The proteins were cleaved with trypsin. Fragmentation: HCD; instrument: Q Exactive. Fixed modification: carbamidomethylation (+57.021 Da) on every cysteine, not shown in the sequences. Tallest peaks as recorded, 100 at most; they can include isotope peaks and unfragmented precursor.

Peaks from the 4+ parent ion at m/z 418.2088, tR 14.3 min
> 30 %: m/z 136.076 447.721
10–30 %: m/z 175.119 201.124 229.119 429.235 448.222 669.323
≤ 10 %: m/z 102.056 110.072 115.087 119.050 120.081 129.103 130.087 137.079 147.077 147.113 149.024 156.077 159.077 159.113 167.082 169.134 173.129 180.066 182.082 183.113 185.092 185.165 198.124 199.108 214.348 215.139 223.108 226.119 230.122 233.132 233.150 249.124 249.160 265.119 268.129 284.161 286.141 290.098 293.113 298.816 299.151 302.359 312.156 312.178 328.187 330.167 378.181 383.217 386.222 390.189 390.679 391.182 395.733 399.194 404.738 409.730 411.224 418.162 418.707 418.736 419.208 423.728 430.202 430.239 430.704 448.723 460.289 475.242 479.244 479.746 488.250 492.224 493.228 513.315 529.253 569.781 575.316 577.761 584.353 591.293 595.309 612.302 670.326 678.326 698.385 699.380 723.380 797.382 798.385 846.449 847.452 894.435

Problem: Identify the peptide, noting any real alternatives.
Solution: VEVTPSYPQGHYHR
ID confidence: confident

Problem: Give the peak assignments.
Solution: 102.056 -> E immonium, 110.072 -> H immonium, 136.076 -> Y immonium, 137.079 -> Y immonium isotope, 167.082 -> int PS-H2O, 175.119 -> y1, 185.092 -> int PS, 198.124 -> int PQ-CO, 199.108 -> int TP, 201.124 -> a2, 226.119 -> int PQ, 229.119 -> b2, 230.122 -> b2 isotope, 268.129 -> int TPS-H2O, 286.141 -> int TPS, 298.816 -> y7 3+, 299.151 -> y7 3+ isotope, 312.156 -> int EVT-H2O, 312.178 -> y2, 328.187 -> b3, 330.167 -> int EVT, 390.679 -> y6-NH3 2+, 391.182 -> y6-NH3 2+ isotope, 399.194 -> y6 2+, 411.224 -> b4-H2O, 429.235 -> b4, 430.239 -> b4 isotope, 447.721 -> y7 2+, 448.222 -> y7 2+ isotope, 448.723 -> y7 2+ 2nd isotope, 475.242 -> y3, 529.253 -> y8 2+, 595.309 -> b6-H2O, 612.302 -> y4, 669.323 -> y5, 670.326 -> y5 isotope, 797.382 -> y6, 798.385 -> y6 isotope, 894.435 -> y7